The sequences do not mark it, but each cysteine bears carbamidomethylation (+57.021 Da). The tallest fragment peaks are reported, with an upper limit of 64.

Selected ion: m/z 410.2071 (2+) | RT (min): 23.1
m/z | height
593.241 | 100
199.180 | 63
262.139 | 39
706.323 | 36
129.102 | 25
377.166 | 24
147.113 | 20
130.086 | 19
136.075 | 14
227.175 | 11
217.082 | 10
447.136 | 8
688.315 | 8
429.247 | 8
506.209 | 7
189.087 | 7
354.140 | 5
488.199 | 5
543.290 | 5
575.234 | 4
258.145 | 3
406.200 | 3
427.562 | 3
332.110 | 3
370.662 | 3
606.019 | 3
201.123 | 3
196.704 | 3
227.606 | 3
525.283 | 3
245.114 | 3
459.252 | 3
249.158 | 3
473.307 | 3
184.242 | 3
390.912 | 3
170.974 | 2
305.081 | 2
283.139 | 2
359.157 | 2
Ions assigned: 147.113 [y1], 262.139 [y2], 377.166 [y3], 506.209 [y4], 593.241 [y5], 706.323 [y6], 227.175 [b2], 129.102 [y1-H2O], 130.086 [y1-NH3], 245.114 [y2-NH3], 359.157 [y3-H2O], 488.199 [y4-H2O], 575.234 [y5-H2O], 688.315 [y6-H2O], 199.180 [a2], 189.087 [int. SE-CO], 201.123 [int. LS], 217.082 [int. SE], 332.110 [int. SED], 447.136 [int. SEDD]
Candidate peptides:
#1 LLSEDDK, 99%
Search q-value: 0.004 | Protein match: PHD finger protein 14 isoform X1 (LOC113500783, A0A7E5WAL0) | Location: 445-451 | Neutral mass: 818.400 Da | Order not shown by the fragments: none

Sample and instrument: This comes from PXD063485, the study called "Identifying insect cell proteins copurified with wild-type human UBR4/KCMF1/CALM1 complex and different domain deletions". Source species: Trichoplusia ni. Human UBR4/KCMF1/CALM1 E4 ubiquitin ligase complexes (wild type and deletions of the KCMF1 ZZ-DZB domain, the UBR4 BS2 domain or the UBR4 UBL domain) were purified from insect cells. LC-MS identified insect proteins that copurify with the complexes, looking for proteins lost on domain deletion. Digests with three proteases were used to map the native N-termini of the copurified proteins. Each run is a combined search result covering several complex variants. Proteins were digested with trypsin. Measured on Orbitrap Exploris 480 (HCD).